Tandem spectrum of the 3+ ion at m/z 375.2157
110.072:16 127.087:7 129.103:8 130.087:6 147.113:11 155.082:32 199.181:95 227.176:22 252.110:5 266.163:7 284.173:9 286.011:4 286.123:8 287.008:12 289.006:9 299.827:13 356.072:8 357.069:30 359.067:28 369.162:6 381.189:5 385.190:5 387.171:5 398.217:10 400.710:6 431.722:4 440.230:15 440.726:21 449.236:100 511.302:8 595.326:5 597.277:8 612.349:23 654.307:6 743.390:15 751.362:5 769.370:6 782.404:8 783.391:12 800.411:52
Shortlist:
* IIPGMTLNHK [99%]
Chemical formula: C50H86N14O13S | Calculated monoisotopic mass: 1122.6219 Da | Precursor mass error: +3.0 ppm | Share of listed intensity explained: 80% | From protein: Tubby-related protein 3 (TULP3, O75386) | Protein's organism: Homo sapiens | Observed mass: 1122.625 Da | Residues the ladder does not order: none
Fragment annotation:
110.072 16 imm H
127.087 7 int. PG-CO
129.103 8 y1-H2O
130.087 6 y1-NH3
147.113 11 y1
155.082 32 int. PG
199.181 95 a2
227.176 22 b2
252.110 5 int. NH
266.163 7 y2-H2O
284.173 9 y2
286.011 4 unassigned
286.123 8 int. PGM
287.008 12 unassigned
289.006 9 unassigned
299.827 13 y8³⁺
356.072 8 unassigned
357.069 30 unassigned
359.067 28 unassigned
369.162 6 unassigned
381.189 5 y3-NH3
385.190 5 unassigned
387.171 5 int. PGMT
398.217 10 y3
400.710 6 y7²⁺
431.722 4 unassigned
440.230 15 y8-H2O²⁺
440.726 21 y8-NH3²⁺
449.236 100 y8²⁺
511.302 8 y4
595.326 5 b6-H2O
597.277 8 unassigned
612.349 23 y5
654.307 6 unassigned
743.390 15 y6
751.362 5 unassigned
769.370 6 unassigned
782.404 8 y7-H2O
783.391 12 y7-NH3
800.411 52 y7

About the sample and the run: Species of origin: Homo sapiens. MS/MS fragmentation: HCD.